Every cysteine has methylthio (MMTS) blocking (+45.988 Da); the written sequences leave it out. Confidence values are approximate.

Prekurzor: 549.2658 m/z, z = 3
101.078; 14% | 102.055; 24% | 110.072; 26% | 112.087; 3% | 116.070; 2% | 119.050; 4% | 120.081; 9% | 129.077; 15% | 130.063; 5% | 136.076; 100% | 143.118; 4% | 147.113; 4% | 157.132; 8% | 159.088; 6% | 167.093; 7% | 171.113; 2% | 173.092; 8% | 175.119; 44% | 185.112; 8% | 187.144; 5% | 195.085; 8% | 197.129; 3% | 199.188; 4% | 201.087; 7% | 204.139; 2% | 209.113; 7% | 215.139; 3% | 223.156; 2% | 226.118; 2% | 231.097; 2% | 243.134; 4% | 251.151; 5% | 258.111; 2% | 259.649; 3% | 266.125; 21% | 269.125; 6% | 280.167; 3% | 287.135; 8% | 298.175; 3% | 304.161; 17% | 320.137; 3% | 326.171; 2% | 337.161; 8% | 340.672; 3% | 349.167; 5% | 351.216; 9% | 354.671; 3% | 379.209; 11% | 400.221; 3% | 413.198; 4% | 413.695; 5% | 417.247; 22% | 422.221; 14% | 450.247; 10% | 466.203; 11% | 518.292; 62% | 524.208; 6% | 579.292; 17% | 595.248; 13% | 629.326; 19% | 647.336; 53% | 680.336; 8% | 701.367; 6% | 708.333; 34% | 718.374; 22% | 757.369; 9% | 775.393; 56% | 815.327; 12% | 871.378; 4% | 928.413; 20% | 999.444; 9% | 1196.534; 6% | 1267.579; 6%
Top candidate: IAGHAEEYGAETLER
Chance of being right: 0.99
Formula: C70H108N20O26
Calculated mass: 1644.7744 Da
Matched intensity: 75%
Bonds covered: 11 of 14
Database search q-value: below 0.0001
Order taken from the database: I1-H4
Interpreted peaks:
immonium E 102.055
immonium H 110.072
immonium R-NH3 112.087
immonium Y 136.076
a2 157.132
internal AE-CO 173.092
y1 175.119
internal TL-CO 187.144
internal TL-H2O 197.129
internal AE 201.087
internal TL 215.139
internal ET 231.097
internal LE 243.134
y4^2 259.649
internal AGH 266.125
y2-NH3 287.135
y2 304.161
internal AGHA 337.161
a4 351.216
b7^2 354.671
b4 379.209
y3-NH3 400.221
y3 417.247
b5 450.247
y4 518.292
b6 579.292
y5-H2O 629.326
y5 647.336
a7 680.336
b7 708.333
y6 718.374
y7 775.393
b9 928.413
b10 999.444
y10 1196.534
y11 1267.579

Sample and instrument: The sample material stems from Gallus gallus. Conditions of this sample: strain: specific-pathogen-free White Leghorn; material: spleen; time: 4 days post-infection. Digest: trypsin. Analysis was carried out on Q Exactive.